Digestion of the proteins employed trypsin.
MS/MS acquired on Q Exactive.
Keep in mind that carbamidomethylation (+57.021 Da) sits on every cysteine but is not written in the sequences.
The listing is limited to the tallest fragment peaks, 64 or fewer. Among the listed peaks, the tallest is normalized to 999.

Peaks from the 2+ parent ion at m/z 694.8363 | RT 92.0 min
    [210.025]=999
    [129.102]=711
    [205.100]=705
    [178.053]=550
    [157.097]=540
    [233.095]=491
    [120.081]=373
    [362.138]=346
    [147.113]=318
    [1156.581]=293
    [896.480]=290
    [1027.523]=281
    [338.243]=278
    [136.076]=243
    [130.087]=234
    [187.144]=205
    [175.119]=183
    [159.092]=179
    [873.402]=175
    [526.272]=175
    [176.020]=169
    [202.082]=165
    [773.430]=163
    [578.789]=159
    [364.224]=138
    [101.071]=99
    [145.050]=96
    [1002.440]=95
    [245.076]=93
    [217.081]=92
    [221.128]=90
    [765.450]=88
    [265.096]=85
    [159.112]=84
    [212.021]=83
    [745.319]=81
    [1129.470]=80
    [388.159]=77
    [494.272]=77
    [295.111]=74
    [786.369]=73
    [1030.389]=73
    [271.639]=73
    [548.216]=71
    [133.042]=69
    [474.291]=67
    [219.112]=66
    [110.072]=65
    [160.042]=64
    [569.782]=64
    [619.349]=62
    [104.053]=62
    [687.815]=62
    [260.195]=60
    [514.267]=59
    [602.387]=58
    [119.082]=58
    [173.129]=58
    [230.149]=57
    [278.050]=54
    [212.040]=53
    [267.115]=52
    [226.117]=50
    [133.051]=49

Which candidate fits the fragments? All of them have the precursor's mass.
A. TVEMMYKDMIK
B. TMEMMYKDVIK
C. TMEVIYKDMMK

B, namely TMEMMYKDVIK. Matching b and y ions: 3 for A, 14 for B and 7 for C.

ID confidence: 99%
Annotated peaks: 129.102 [y(1)-H2O], 205.100 [a(2)], 233.095 [b(2)], 362.138 [b(3)], 147.113 [y(1)], 1156.581 [y(9)], 896.480 [y(7)], 1027.523 [y(8)], 136.076 [Imm-Y], 130.087 [y(1)-NH3], 578.789 [y(9)²⁺], 765.450 [y(6)], 1129.470 [b(9)], 1030.389 [b(8)], 474.291 [y(4)], 569.782 [y(9)-H2O²⁺], 104.053 [Imm-M], 260.195 [y(2)], 514.267 [y(8)²⁺], 602.387 [y(5)]